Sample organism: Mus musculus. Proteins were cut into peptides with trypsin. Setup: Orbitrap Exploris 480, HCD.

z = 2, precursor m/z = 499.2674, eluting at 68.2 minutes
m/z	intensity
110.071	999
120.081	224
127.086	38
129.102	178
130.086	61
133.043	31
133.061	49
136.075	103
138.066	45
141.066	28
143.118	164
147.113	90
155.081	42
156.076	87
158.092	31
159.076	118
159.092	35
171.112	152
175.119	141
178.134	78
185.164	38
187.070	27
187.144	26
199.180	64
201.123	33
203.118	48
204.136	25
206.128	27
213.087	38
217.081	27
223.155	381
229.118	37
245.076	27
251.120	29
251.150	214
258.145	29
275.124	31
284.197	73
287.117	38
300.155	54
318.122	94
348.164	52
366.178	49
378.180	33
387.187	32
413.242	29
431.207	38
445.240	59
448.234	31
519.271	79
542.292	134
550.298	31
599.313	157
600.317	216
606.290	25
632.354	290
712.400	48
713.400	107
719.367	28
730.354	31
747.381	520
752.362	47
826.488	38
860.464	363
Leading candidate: HLDLALC(cam)R
Est. probability: 99%
Modifications: carbamidomethylation on C7
Matched intensity: 54%
Taxon: Mus musculus
Residues whose order the peaks leave open: L6-C7
Peak identities:
110.07  imm(H)
133.04  imm(C(cam))
158.09  y1-NH3+
175.12  y1+
201.12  int(LD-CO)
223.16  a2+
229.12  int(LD)
251.15  b2+
300.16  int(DLA)
318.12  y2-NH3+
348.16  b3-H2O+
366.18  b3+
413.24  int(LDLA)
431.21  y3-NH3+
448.23  y3+
519.27  y4+
550.30  b5+
632.35  y5+
730.35  y6-NH3+
747.38  y6+
860.46  y7+
Likely also present: AVILGPPGSGK (2+), giving y1+ 147.11, b2+ 171.11, y2+ 204.14, b3+ 284.20, y5+ 445.24, y6+ 542.29, y7+ 599.31, y8+ 712.40